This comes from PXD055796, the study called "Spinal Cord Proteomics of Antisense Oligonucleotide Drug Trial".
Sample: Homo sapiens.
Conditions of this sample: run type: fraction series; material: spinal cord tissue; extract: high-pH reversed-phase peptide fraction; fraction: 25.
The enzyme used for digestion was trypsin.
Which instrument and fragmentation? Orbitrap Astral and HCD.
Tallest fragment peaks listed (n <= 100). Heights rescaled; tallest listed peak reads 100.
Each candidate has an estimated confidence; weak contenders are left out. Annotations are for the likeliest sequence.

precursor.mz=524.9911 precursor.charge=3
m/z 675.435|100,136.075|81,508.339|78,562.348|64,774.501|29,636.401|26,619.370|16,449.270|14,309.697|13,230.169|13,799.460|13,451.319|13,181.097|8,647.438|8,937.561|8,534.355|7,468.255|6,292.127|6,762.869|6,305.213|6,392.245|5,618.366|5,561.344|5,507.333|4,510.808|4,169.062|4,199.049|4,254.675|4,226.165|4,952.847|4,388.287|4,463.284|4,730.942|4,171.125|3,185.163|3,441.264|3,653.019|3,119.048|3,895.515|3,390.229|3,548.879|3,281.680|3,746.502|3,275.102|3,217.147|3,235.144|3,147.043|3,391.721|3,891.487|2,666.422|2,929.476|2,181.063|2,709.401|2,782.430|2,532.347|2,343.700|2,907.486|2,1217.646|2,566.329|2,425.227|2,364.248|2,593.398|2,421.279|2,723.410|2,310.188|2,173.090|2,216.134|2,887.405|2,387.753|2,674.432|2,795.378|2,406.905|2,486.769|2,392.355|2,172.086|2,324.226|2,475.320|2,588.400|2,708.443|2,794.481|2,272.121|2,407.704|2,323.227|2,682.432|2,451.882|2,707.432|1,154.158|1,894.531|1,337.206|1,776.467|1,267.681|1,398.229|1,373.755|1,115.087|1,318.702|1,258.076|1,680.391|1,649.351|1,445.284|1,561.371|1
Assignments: 451.319 = y_1 +K[+304.2071], 226.165 = y_1++, 508.339 = y_2 +G, 254.675 = y_2++, 636.401 = y_3 +Q, 318.702 = y_3++, 799.460 = y_4 +Y, 392.245 = b_1 +[+304.2071]-S, 449.270 = b_2 +G, 562.348 = b_3 +L, 675.435 = b_4 +L, 774.501 = b_5 +V, 937.561 = b_6 +Y, 619.370 = y_3-NH3, 310.188 = y_3-NH3++, 782.430 = y_4-NH3, 391.721 = y_4-NH3++, 364.248 = a_1, 421.279 = a_2, 534.355 = a_3, 647.438 = a_4, 746.502 = a_5, 292.127 = YQ internal, 136.075 = Imm-Y, 305.213 = intact tag
Top hit: [+304.2071]-SGLLVYQGK[+304.2071] - secure
Calculated mass: 1571.9532 Da
Matched intensity: 70%
Bonds covered: 8 of 8
Observed mass: 1571.951 Da
Specificity: one end was not made by the enzyme
Order not fixed by the main ion series: none